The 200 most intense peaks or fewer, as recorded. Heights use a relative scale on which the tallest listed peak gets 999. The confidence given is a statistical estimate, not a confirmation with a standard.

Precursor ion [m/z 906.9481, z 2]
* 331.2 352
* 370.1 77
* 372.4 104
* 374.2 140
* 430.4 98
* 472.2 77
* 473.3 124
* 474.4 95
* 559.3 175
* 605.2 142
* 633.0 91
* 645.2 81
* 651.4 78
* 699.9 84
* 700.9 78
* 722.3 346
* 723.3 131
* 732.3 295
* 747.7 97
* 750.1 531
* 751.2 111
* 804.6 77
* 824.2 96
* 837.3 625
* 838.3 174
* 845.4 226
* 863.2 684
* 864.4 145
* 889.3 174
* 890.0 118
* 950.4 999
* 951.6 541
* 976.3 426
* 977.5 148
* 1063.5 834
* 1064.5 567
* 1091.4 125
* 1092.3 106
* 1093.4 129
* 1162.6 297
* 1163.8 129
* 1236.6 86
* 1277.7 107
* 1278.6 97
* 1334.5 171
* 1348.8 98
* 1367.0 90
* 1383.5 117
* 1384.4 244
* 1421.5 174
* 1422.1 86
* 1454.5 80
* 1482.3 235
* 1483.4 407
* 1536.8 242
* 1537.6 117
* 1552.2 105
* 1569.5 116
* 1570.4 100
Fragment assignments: 331.2 y3, 374.2 b3-H2O, 430.4 y4, 559.3 y5, 633.0 b6-H2O, 651.4 b6, 722.3 y6, 723.3 y6 M+1, 732.3 b7-H2O, 750.1 b7, 751.2 b7 M+1, 837.3 y7, 838.3 y7 M+1, 845.4 b8-H2O, 863.2 b8, 950.4 y8, 951.6 y8 M+1, 976.3 b9, 977.5 b9 M+1, 1063.5 y9, 1064.5 y9 M+1, 1091.4 b10, 1092.3 b10 M+1, 1162.6 y10, 1236.6 b11-H2O, 1277.7 y11, 1278.6 y11 M+1, 1334.5 y12, 1383.5 b12, 1421.5 y13, 1536.8 y14, 1537.6 y14 M+1
Top hit: IYDSGDVILDYEVSPK, 0.99
Modifications: none
Formula: C82H125N17O29
Calculated monoisotopic mass: 1811.8829 Da
Mass error: -0.7 ppm
Share of listed intensity explained: 73%
Order not shown by the fragments: I1-Y2, S14-K16

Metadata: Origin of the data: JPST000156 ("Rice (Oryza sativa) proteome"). The sample analysed here came from Oryza sativa. Sample details: material: undifferentiated cultured cells; extract: tryptic digest. Cleavage enzyme: trypsin. Instrument for these spectra: LTQ Orbitrap. Fragment tolerance: 0.5 m/z.